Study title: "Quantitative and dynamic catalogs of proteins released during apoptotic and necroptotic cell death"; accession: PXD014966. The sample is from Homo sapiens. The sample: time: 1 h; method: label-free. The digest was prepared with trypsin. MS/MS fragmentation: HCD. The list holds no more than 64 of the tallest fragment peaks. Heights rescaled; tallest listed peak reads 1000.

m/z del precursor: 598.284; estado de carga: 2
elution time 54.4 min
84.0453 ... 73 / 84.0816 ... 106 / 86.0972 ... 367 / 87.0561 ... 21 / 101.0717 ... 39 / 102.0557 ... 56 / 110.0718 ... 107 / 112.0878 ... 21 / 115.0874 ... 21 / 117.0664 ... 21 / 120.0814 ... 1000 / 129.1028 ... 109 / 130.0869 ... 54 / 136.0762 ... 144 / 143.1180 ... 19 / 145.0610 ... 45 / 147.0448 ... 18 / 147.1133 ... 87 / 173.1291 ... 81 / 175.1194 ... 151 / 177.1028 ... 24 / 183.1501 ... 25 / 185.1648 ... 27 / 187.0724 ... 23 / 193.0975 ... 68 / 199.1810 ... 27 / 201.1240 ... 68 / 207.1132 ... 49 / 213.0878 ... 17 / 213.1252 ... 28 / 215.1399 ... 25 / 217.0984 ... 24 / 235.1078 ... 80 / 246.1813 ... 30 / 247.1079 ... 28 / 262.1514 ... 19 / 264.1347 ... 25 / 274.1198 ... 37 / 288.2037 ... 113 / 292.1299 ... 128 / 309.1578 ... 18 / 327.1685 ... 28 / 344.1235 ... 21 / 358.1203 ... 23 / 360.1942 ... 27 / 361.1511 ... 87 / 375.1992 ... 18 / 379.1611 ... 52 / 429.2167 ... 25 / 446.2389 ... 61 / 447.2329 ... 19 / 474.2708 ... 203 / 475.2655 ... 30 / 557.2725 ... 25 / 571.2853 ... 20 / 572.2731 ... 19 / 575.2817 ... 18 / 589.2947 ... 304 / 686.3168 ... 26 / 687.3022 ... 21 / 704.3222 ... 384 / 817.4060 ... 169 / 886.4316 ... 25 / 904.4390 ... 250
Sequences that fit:
* SGFSLDN[Deamidated]GELR - firm
Modifications: deamidation on N7
Formula: C50H78N14O20
Monoisotopic mass: 1194.5517 Da
Backbone bonds with an ion: 8 of 10
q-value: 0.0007
Protein match: NSFL1 cofactor p47 (NSFL1C, Q9UNZ2)
Precursor neutral mass: 1194.553 Da
Peak annotations: 84.0453 [Imm-E-H2O] | 86.0972 [Imm-L/I] | 102.0557 [Imm-E] | 112.0878 [Imm-R-NH3] | 117.0664 [a2] | 120.0814 [Imm-F] | 145.0610 [b2] | 173.1291 [int SL-CO] | 175.1194 [y1] | 187.0724 [int GE] | 201.1240 [int SL] | 207.1132 [int FS-CO] | 217.0984 [int FS-H2O] | 235.1078 [int FS] | 264.1347 [a3] | 274.1198 [b3-H2O] | 288.2037 [y2] | 292.1299 [b3] | 361.1511 [b4-H2O] | 379.1611 [b4] | 474.2708 [y4] | 571.2853 [y5-H2O] | 572.2731 [y5-NH3] | 589.2947 [y5] | 686.3168 [y6-H2O] | 687.3022 [y6-NH3] | 704.3222 [y6] | 817.4060 [y7] | 886.4316 [y8-H2O] | 904.4390 [y8]